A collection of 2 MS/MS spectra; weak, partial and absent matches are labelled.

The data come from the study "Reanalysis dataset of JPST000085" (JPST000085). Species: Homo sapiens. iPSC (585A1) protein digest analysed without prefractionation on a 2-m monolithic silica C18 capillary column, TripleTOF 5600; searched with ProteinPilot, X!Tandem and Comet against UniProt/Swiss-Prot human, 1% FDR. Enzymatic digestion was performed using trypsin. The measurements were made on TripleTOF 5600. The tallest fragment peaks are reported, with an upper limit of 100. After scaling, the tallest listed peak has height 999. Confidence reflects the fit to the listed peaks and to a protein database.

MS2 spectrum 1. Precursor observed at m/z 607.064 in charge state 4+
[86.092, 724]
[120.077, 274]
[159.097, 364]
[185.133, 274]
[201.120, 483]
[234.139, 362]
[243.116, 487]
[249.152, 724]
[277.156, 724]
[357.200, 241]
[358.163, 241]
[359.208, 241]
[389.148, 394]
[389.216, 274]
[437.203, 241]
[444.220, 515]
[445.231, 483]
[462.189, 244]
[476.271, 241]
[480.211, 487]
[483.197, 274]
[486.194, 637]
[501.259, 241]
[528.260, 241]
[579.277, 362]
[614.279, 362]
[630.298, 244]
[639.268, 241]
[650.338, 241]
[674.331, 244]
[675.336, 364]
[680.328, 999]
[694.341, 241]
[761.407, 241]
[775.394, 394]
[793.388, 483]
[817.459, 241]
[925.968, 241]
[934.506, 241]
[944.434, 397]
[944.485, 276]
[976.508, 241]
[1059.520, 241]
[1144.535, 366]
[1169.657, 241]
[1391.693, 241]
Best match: YLVSLGC(cam)IKPLC(cam)DLLTVMDSK (0.90)
Calculated mass: 2424.2467 Da
Cleavages seen: 6 of 20
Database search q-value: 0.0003
Fragment matches: y4 (480.21), y5 (579.28), y6 (680.33), y12 (1391.69), b2 (277.16), b7 (793.39), y8-NH3^2 (445.23), b7-H2O (775.39), int(LC(cam)D) (389.15)

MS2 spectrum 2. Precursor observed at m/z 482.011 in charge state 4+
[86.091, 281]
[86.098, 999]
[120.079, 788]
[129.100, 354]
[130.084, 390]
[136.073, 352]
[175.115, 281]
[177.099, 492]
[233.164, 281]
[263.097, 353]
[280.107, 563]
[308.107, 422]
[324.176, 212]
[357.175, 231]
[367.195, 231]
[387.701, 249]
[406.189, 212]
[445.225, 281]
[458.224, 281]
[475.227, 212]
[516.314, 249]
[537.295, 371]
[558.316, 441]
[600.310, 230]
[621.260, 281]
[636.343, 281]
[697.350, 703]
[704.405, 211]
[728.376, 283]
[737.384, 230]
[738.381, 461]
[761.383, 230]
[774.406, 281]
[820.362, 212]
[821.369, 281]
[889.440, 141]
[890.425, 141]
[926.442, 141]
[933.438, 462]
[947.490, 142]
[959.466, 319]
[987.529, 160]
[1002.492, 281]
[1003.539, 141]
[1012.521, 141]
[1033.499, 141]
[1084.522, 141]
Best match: DIKPENLLLDERDNLK (0.80)
Fragment matches: y6 (774.41), y7 (889.44), y7^2 (445.23), y9^2 (558.32), b6 (697.35), y1-NH3 (130.08), int(ENL) (357.18), imm(L/I) (86.10)